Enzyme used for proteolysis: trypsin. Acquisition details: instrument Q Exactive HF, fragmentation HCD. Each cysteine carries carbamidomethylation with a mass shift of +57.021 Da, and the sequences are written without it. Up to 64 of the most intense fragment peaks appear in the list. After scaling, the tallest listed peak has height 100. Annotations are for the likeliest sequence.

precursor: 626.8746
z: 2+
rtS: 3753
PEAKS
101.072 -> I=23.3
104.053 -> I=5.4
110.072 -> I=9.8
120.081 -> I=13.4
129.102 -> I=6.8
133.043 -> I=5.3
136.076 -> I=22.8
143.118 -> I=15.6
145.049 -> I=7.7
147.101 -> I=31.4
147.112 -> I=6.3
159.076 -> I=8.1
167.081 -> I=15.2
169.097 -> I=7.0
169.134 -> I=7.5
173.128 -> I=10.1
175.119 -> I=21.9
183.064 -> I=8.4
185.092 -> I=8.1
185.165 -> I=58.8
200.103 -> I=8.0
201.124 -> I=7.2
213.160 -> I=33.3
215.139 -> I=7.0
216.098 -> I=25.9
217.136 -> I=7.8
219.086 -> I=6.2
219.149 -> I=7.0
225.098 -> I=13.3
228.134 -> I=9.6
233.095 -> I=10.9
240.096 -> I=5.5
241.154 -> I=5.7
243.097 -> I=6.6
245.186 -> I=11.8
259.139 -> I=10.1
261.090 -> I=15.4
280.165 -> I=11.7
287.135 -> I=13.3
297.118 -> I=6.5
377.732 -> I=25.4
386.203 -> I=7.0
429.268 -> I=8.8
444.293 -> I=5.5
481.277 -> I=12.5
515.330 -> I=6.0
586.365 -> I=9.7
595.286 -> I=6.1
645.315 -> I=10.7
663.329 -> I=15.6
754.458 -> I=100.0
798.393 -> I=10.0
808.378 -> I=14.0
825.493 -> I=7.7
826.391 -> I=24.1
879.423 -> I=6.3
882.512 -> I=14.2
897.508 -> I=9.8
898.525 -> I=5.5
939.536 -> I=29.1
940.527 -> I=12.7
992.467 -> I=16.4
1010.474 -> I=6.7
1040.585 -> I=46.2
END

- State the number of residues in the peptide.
  It has 14 residues.

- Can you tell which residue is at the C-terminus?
  Arginine, R.

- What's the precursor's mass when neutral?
  The value is 1251.735 Da, the product of (m/z − 1.00728) and 2.

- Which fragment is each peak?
  - 175.119: y1
- 444.293: y4
- 515.330: y5
- 586.365: y6
- 754.458: y8
- 377.732: y8^2
- 825.493: y9
- 882.512: y10
- 939.536: y11
- 1040.585: y12
- 213.160: b2
- 481.277: b6-H2O
- 185.165: a2
- 159.076: internal TG
- 169.097: internal AP
- 215.139: internal LT
- 216.098: internal TGG
- 287.135: internal TGGA

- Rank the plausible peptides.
  VLTGGAPAAAAVVR [0.99]

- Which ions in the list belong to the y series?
  y1, y4, y5, y6, y8, y9, y10, y11 and y12.